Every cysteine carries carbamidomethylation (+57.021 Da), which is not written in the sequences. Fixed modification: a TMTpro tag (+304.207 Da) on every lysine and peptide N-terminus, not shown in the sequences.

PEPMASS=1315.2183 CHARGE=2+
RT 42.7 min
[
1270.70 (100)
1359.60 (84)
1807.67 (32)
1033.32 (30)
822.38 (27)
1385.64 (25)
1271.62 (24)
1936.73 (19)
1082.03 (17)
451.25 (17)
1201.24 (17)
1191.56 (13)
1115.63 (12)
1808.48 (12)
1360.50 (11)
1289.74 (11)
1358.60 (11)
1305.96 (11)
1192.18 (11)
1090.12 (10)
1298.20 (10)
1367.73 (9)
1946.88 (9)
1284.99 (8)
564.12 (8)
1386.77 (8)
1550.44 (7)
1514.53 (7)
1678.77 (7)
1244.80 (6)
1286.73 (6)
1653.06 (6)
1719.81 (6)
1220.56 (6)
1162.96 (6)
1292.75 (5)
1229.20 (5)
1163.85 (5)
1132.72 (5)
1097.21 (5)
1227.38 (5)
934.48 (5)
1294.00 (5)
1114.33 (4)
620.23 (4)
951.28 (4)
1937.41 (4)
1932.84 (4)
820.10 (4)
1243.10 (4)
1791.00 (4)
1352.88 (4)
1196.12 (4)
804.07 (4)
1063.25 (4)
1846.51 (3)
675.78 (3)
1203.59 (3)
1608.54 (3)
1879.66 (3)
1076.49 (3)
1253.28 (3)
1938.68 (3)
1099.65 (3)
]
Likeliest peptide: YSQKEDRYEEEIK - confident, 99%
Modified residues: only the fixed ones | Precursor mass error: +0.1 ppm | Matched intensity: 68% | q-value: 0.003
Peaks accounted for: 1270.70 = y7, 1359.60 = b6, 1807.67 = b9, 1033.32 = b11++, 822.38 = y4, 1385.64 = y8, 1271.62 = y7 isotope, 1936.73 = b10, 451.25 = y1, 1115.63 = b4, 1808.48 = b9 isotope, 1360.50 = b6 isotope, 1305.96 = parent-H2O++, 1090.12 = b12++, 1367.73 = y8-H2O, 1946.88 = y10, 564.12 = y2, 1386.77 = y8 isotope, 1514.53 = y9, 1678.77 = b8, 1244.80 = b5, 1227.38 = b5-NH3, 934.48 = y5-NH3, 1114.33 = y6, 951.28 = y5, 1791.00 = b9-NH3

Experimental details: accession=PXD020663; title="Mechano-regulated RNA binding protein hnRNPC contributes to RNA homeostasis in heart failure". Sample from Homo sapiens. Proteolysis: trypsin. MS2 spectra: CID, acquired on Orbitrap Fusion Lumos. Fragments were measured at unit resolution, so match them within 0.5 m/z.